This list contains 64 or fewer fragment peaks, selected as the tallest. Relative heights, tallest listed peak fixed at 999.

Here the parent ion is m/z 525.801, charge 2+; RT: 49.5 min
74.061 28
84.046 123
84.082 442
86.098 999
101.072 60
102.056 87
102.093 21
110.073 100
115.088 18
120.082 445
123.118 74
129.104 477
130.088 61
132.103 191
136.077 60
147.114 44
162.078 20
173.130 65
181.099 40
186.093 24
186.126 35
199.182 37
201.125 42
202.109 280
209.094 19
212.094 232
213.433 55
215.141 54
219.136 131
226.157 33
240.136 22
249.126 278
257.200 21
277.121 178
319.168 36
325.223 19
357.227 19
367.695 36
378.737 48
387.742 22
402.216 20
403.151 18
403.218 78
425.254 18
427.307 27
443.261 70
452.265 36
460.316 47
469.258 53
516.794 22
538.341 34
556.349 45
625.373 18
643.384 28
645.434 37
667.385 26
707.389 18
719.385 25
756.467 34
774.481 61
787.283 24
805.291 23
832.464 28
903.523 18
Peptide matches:
1. FEEGKKISL (very high)
Monoisotopic mass: 1049.5757 Da
Explained intensity: 60%
From protein: Golgi reassembly-stacking protein 2 (GORASP2, Q9H8Y8)
Neutral mass: 1049.587 Da
Residues whose order the peaks leave open: G4-K5
Peaks accounted for:
* 132.103 = y1
* 219.136 = y2
* 460.316 = y4
* 645.434 = y6
* 774.481 = y7
* 387.742 = y7 2+
* 903.523 = y8
* 452.265 = y8 2+
* 277.121 = b2
* 719.385 = b6
* 832.464 = b7
* 201.125 = y2-H2O
* 756.467 = y7-H2O
* 378.737 = y7-H2O 2+
* 443.261 = y8-H2O 2+
* 249.126 = a2
* 516.794 = p-H2O 2+
* 186.126 = internal GK
* 257.200 = internal KK
* 427.307 = internal GKKI
* 84.046 = immonium E-H2O
* 84.082 = immonium K-NH3
* 86.098 = immonium L/I
* 102.056 = immonium E
* 120.082 = immonium F

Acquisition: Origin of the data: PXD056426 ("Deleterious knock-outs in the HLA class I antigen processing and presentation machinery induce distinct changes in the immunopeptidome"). The sample was obtained from Homo sapiens. Recorded for this sample: strain: HAP1; material: cultured cells; extract: HLA class I immunopeptides (W6/32 immunoprecipitation). No protease step here; the peptides were measured undigested. Acquired on Q Exactive HF with HCD.